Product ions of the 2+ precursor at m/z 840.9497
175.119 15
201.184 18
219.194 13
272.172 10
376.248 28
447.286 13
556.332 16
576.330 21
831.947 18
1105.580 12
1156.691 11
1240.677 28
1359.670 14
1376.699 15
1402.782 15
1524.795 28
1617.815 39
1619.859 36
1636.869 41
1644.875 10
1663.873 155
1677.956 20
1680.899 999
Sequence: [+304.2054]-AAEVYGTERQPR (90%)
Mods: an iTRAQ 8-plex tag on the N-terminus; Mass error: -2.9 ppm; Explained intensity: 72%; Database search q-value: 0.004; From protein: Lactotransferrin (LTF, P02788); Position in protein: 97-108; Protein's organism: Homo sapiens; Observed mass: 1679.885 Da; Peptide ends: one end was not made by the enzyme
Fragment assignments:
175.119 15 y1
201.184 18 unassigned
219.194 13 unassigned
272.172 10 y2
376.248 28 b1
447.286 13 b2
556.332 16 y4
576.330 21 b3
831.947 18 parent-H2O^2
1105.580 12 y9
1156.691 11 unassigned
1240.677 28 unassigned
1359.670 14 unassigned
1376.699 15 unassigned
1402.782 15 unassigned
1524.795 28 unassigned
1617.815 39 unassigned
1619.859 36 unassigned
1636.869 41 unassigned
1644.875 10 unassigned
1663.873 155 unassigned
1677.956 20 unassigned
1680.899 999 parent

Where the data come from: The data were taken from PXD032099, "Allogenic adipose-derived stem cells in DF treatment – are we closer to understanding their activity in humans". The sample is from Homo sapiens. Sample conditions: material: wound scraping; clinical group: neuropathic diabetic foot ulcer. enzyme=trypsin. Data acquired on Q Exactive. Fragment m/z values are singly charged equivalents where a charge could be assigned, and as recorded otherwise.